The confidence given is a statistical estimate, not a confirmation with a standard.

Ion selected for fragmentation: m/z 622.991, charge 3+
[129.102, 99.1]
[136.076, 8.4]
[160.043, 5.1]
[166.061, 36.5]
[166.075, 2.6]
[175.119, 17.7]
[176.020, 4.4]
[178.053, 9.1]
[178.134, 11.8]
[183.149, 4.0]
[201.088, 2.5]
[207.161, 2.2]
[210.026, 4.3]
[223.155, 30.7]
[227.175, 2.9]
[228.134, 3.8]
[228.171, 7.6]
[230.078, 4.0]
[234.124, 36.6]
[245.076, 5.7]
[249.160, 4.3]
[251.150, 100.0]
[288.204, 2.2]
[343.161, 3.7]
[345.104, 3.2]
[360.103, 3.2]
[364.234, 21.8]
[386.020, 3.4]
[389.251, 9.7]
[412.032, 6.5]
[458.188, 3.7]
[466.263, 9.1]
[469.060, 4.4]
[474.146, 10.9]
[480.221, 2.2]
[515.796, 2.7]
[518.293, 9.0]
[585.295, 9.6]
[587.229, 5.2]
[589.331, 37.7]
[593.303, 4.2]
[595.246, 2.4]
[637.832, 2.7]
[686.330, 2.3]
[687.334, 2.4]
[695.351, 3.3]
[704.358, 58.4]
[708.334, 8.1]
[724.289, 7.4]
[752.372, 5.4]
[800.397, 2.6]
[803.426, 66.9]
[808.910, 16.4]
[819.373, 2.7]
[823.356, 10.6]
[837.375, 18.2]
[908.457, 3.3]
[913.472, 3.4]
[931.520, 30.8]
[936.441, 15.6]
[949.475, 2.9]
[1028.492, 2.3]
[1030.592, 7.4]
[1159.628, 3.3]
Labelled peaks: b(2) (251.150), y(7) (803.426), y(6) (704.358), y(5) (589.331), y(8) (931.520), a(2) (223.155), b(3) (364.234), b(7) (837.375), y(1) (175.119), y(14)++ (808.910), b(8) (936.441), int. NDDE (474.146), y(3) (389.251), y(15)+++ (585.295), y(8)++ (466.263), y(4) (518.293), b(6) (708.334), int. VK (228.171), y(9) (1030.592), int. DE (245.076), y(13)++ (752.372), b(5) (593.303), int. ND (230.078), int. LN (228.134), int. LNDD (458.188), int. LND (343.161), y(10) (1159.628), y(12)++ (695.351), int. DDE (360.103), int. NDD (345.104), b(7)-H2O (819.373), y(11)++ (637.832), y(9)++ (515.796), y(14)-NH3++ (800.397), int. AE (201.088), y(6)-NH3 (687.334), y(2) (288.204), int. HLND (480.221)
Peptide call: LHLNDDEVKVDAETLR
P(correct): 0.99
PTMs: none | Chemical formula: C79H131N23O29 | Intensity explained: 66% | Backbone bonds with an ion: 15 of 15 | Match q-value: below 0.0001 | Protein: Uncharacterized protein (LtaPh_2719700, A0A640KKQ5) | Organism: Leishmania tarentolae | Stretches of unproven order: none

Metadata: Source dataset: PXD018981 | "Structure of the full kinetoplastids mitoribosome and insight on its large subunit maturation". Organisms in this study: Leishmania tarentolae and Trypanosoma cruzi cruzi. For digestion, trypsin was used. Which instrument? Q Exactive.